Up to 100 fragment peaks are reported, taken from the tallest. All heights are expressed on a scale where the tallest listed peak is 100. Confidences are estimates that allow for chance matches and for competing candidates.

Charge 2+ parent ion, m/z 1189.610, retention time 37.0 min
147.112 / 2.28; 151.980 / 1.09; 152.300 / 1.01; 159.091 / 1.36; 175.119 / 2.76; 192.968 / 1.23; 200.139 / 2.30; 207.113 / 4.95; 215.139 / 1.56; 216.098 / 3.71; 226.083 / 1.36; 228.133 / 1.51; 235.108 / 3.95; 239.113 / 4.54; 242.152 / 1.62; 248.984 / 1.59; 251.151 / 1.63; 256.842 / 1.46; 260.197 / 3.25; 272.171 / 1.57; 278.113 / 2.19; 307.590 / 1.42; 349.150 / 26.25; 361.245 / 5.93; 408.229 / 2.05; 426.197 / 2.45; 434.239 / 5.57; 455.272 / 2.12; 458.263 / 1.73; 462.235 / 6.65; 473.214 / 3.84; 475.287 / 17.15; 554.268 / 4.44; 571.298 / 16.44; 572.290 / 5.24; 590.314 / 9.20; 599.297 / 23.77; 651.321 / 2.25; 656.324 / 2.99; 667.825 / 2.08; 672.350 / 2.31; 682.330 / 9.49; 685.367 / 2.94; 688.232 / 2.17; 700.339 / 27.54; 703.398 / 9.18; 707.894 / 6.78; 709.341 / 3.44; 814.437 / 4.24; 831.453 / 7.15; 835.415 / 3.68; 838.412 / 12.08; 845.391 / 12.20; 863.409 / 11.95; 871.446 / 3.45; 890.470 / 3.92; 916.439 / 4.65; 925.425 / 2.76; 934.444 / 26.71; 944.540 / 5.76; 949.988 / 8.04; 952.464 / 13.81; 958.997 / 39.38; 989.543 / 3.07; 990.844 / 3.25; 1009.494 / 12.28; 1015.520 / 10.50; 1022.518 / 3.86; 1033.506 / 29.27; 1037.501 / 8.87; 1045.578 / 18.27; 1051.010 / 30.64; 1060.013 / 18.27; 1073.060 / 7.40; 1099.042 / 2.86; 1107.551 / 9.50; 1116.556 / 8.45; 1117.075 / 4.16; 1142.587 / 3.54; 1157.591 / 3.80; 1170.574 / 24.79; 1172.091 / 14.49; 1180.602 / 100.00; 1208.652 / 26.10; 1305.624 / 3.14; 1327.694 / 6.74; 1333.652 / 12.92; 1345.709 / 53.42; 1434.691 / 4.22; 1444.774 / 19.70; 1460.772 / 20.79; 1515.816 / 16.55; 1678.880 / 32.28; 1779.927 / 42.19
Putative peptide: AYNIHTYAVHYTLQLDNTIK
Assignment confidence: confident
Chemical formula: C109H164N28O32
Calculated mass: 2377.2066 Da
Intensity explained: 85%
Bonds covered: 18 of 19
Explained peaks: y1 147.112, NI-CO internal 200.139, a2 207.113, TL internal 215.139, NT internal 216.098, NI internal 228.133, b2 235.108, HT internal 239.113, LQ internal 242.152, IH internal 251.151, y2 260.197, YN internal 278.113, b3 349.150, y3 361.245, a4 434.239, y4-NH3 458.263, b4 462.235, HTYA internal 473.214, y4 475.287, a5 571.298, y5 590.314, b5 599.297, a6 672.350, b6-H2O 682.330, b6 700.339, y6 703.398, b12-NH3++ 709.341, y7-NH3 814.437, y7 831.453, a7 835.415, b14++ 838.412, b7-H2O 845.391, b7 863.409, y15++ 890.470, b8-H2O 916.439, b8 934.444, y8 944.540, y16-H2O++ 949.988, b16++ 952.464, y16++ 958.997, b17++ 1009.494, b9 1033.506, y9 1045.578, b18-H2O++ 1051.010, b18++ 1060.013, b19-H2O++ 1107.551, b19++ 1116.556, b10 1170.574, prec-H2O++ 1180.602, y10 1208.652, y11-H2O 1327.694, b11 1333.652, y11 1345.709, b12 1434.691, y12 1444.774, y13 1515.816, y14 1678.880, y15 1779.927

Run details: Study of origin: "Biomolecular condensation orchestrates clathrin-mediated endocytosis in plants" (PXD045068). The biological source of the sample is Arabidopsis thaliana. Recorded for this sample: strain: PSB-D; material: cell suspension culture. Protein cleavage by trypsin. The instrument was Q Exactive.